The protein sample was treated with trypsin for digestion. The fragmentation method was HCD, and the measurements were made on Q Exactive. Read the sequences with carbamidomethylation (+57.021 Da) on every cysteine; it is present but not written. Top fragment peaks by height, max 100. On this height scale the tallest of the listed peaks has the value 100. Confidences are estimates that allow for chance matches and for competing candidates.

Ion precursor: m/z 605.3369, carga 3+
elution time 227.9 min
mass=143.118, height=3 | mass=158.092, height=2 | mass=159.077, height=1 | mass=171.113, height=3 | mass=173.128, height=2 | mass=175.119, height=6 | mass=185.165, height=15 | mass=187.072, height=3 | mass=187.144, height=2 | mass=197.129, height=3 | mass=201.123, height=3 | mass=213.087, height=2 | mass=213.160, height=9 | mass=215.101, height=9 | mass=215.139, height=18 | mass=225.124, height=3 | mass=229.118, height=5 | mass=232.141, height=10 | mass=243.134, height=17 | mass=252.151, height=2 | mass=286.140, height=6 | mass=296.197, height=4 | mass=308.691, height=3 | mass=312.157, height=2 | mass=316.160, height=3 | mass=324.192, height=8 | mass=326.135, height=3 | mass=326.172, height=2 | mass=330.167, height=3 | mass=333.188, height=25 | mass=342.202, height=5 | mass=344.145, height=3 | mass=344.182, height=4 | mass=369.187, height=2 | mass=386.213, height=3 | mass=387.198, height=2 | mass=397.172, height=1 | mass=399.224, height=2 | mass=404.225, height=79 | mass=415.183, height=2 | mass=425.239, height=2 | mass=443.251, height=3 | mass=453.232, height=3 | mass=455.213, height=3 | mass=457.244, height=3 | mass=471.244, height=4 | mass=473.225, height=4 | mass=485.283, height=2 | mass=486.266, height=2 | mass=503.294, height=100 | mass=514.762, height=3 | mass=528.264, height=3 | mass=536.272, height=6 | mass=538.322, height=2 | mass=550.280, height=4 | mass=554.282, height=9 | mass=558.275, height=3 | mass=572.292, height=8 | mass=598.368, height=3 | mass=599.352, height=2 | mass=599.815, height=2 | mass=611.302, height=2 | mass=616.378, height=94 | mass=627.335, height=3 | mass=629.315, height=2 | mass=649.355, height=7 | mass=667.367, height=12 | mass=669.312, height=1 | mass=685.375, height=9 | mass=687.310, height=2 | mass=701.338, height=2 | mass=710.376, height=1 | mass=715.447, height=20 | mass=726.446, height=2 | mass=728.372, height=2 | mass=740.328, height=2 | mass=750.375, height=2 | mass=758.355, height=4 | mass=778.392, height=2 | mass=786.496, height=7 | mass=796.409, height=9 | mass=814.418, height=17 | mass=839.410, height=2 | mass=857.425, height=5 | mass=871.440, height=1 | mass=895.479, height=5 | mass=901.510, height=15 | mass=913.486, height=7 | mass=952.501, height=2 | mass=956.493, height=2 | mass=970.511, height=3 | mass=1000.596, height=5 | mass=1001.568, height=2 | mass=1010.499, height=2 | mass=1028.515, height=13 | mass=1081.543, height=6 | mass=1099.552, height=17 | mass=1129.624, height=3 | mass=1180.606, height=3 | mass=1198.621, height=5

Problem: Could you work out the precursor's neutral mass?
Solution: 1812.989 Da. Working: subtract the proton mass 1.00728 from the m/z, then multiply by 3.

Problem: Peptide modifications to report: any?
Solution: No, none to report.

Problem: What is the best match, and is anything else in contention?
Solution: ELVETLEVDAVLVATGR (almost certain, 99%)

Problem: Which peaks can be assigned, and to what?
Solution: internal AV-CO = 143.118; y1-NH3 = 158.092; internal TG = 159.077; internal AV = 171.113; y1 = 175.119; internal LV-CO = 185.165; internal DA = 187.072; internal VE-CO = 201.123; internal LV = 213.160; internal VD = 215.101; a2 = 215.139; b2-H2O = 225.124; internal VE = 229.118; y2 = 232.141; b2 = 243.134; y5++ = 252.151; internal VDA = 286.140; y6++ = 308.691; internal VET-H2O = 312.157; y3-NH3 = 316.160; b3-H2O = 324.192; internal EVD-H2O = 326.135; internal ETL-H2O = 326.172; internal VET = 330.167; y3 = 333.188; b3 = 342.202; internal EVD = 344.145; internal ETL = 344.182; y4-H2O = 386.213; y4-NH3 = 387.198; internal DAVL = 399.224; y4 = 404.225; internal EVDA = 415.183; a4 = 443.251; b4-H2O = 453.232; b4 = 471.244; internal ETLE = 473.225; y5-H2O = 485.283; y5-NH3 = 486.266; y5 = 503.294; b5-H2O = 554.282; b5 = 572.292; y6-H2O = 598.368; y6-NH3 = 599.352; y6 = 616.378; b6-H2O = 667.367; b6 = 685.375; y7 = 715.447; b7-H2O = 796.409; b7 = 814.418; b8-H2O = 895.479; y9 = 901.510; b8 = 913.486; b9-H2O = 1010.499; b9 = 1028.515; b10-H2O = 1081.543; b10 = 1099.552; y11 = 1129.624; b11-H2O = 1180.606; b11 = 1198.621

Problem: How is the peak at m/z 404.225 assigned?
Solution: The peak at m/z 404.225 is y4: the last 4 residues (ATGR), charge 1+.

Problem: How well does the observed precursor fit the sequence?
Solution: Error +3.1 ppm vs. calculated m/z 605.3350.

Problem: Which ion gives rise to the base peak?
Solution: It is y5 at m/z 503.294: the last 5 residues (VATGR), charge 1+.

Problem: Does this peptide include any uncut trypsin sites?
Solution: No missed sites.